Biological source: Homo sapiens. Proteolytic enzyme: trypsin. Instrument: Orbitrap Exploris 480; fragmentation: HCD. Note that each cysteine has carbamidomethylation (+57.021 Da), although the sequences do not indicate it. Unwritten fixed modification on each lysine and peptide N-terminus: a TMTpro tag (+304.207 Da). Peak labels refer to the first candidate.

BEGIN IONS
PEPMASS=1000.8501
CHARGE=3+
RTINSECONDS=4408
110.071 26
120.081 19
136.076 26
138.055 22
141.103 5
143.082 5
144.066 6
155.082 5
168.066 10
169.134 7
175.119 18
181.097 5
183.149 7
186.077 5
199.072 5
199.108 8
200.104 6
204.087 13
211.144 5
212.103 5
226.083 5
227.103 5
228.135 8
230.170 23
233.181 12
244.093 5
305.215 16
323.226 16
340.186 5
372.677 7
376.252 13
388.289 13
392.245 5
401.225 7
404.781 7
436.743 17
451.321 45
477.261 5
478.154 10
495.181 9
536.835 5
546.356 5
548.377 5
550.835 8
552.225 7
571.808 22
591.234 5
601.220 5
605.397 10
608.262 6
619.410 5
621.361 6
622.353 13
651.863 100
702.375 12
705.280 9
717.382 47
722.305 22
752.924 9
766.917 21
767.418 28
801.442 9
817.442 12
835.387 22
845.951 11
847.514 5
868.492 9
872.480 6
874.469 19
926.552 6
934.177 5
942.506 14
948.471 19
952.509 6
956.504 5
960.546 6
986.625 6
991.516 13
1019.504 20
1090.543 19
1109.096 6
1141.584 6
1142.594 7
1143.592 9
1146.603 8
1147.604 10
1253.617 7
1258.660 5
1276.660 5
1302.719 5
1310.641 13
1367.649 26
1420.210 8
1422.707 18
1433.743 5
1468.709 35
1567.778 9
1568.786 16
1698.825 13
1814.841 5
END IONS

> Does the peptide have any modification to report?
Negative.

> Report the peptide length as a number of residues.
The peptide is 21 residues long.

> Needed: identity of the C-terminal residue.
Arginine (R).

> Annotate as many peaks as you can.
m/z 175.119: y1+ +R
m/z 495.181: y3+ +CC
m/z 608.262: y4+ +L
m/z 722.305: y5+ +N
m/z 835.387: y6+ +I
m/z 948.471: y7+ +L
m/z 1019.504: y8+ +A
m/z 1090.543: y9+ +A
m/z 1253.617: y10+ +Y
m/z 1310.641: y11+ +G
m/z 1367.649: y12+ +G
m/z 1468.709: y13+ +T
m/z 1567.778: y14+ +V
m/z 1698.825: y15+ +M
m/z 376.252: b1+ +A
m/z 404.781: b2++ +K
m/z 550.835: b4++ +YE
m/z 1302.719: b6+ +SD
m/z 651.863: b6++
m/z 1433.743: b7+ +M
m/z 717.382: b7++
m/z 766.917: b8++ +V
m/z 817.442: b9++ +T
m/z 845.951: b10++ +G
m/z 874.469: b11++ +G
m/z 991.516: b13++ +YA
m/z 478.154: y3-NH3+
m/z 591.234: y4-NH3+
m/z 705.280: y5-NH3+
m/z 143.082: int. AA
m/z 228.135: int. IN
m/z 136.076: Imm-Y
m/z 305.215: intact tag
m/z 767.418: b8++ 13C
m/z 1568.786: y14+ 13C

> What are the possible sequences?
AKYESDMVTGGYAALINLCCR (99%)

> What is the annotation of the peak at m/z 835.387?
For m/z 835.387, the assignment is y6+: the last 6 residues (INLCCR), charge 1+.

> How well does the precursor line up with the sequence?
The theoretical m/z is 1000.8461, which gives an error of +4.0 ppm.